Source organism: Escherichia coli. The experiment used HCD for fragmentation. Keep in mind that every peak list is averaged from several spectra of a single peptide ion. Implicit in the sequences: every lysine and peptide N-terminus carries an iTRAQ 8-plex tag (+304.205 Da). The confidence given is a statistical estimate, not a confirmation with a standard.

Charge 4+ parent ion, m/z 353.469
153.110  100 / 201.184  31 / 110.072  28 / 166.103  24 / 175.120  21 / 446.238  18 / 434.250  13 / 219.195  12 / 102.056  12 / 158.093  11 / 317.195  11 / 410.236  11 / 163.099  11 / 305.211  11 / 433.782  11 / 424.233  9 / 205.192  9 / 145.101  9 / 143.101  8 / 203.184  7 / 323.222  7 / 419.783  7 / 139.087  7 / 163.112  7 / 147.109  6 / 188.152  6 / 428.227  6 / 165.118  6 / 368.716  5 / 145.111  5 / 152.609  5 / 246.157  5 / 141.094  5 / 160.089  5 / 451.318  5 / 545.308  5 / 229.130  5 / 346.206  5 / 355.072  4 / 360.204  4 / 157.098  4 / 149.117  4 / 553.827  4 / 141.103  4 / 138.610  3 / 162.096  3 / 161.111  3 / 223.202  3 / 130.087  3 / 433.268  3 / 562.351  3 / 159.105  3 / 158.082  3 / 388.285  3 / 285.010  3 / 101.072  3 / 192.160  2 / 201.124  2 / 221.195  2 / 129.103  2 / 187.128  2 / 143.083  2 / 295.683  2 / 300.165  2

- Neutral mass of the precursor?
  1409.847 Da, obtained as 4 × (m/z − 1.00728).

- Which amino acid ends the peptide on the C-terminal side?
  Arginine [R].

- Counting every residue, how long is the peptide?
  7 residues.

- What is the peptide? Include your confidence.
  EKVEAAR
Confidence: 99%
Could also be: nothing close

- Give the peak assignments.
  {"175.120": "y1", "446.238": "y4", "434.250": "b1", "102.056": "Imm-E", "158.093": "y1-NH3", "317.195": "y3", "305.211": "tag ion", "433.782": "b2^2", "428.227": "y4-H2O", "246.157": "y2", "545.308": "y5", "229.130": "y2-NH3", "159.105": "y3^2", "300.165": "y3-NH3"}

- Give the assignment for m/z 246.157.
  m/z: 246.157 | Ion: y2 | Description: the last 2 residues (AR), charge 1+